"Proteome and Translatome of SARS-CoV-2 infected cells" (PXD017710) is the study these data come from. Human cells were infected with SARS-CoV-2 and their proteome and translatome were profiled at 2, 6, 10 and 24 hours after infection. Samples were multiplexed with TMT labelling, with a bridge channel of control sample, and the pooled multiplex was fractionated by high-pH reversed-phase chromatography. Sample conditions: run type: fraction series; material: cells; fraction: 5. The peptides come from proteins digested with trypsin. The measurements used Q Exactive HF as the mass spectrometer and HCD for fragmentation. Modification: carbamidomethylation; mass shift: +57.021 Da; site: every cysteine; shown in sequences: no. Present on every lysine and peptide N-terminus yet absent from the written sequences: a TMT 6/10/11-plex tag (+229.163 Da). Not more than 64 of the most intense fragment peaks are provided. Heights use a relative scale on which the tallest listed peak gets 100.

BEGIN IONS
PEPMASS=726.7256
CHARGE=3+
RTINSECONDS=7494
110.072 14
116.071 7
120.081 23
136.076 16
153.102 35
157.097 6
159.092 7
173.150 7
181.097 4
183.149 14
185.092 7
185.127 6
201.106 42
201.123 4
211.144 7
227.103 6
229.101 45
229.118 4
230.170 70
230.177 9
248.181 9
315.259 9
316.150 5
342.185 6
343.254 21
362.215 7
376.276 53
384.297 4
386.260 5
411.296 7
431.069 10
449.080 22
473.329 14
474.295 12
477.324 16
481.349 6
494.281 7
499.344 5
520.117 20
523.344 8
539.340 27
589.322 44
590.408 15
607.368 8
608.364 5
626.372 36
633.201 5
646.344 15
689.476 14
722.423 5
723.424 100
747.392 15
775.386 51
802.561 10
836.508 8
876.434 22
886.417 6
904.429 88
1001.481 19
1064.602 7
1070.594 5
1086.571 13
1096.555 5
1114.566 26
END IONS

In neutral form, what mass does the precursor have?
By the relation M = (m/z − 1.00728) × 3, M is 2177.155 Da.

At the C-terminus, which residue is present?
K (lysine).

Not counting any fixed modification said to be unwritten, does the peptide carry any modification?
The answer is no.

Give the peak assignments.
723.424	y(4)
904.429	b(6)
230.170	tag ion
376.276	y(1)
775.386	b(5)
229.101	int. PM
589.322	b(3)
201.106	int. PM-CO
626.372	y(3)
539.340	y(2)
1114.566	b(8)
876.434	a(6)
343.254	b(1)
1001.481	b(7)
136.076	Y immonium
646.344	b(4)
747.392	a(5)
183.149	int. PL-CO
1086.571	a(8)
474.295	b(2)
315.259	a(1)
836.508	y(5)
185.092	int. PS
211.144	int. PL
362.215	y(4)++
1064.602	y(7)
157.097	int. PS-CO
886.417	b(6)-H2O
227.103	int. EP
342.185	int. LPM
608.364	y(3)-H2O
1096.555	b(8)-H2O

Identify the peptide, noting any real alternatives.
LMDGEEPLPMLPSYK
Probability: 0.99

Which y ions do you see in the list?
y1, y2, y3, y4, y5 and y7.

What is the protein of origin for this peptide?
DNA topoisomerase 2-alpha (TOP2A, P11388), residues 879 to 893.

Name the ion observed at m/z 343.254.
What appears at m/z 343.254 is b(1), namely the first residue (L), charge 1+.

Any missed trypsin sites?
No missed sites.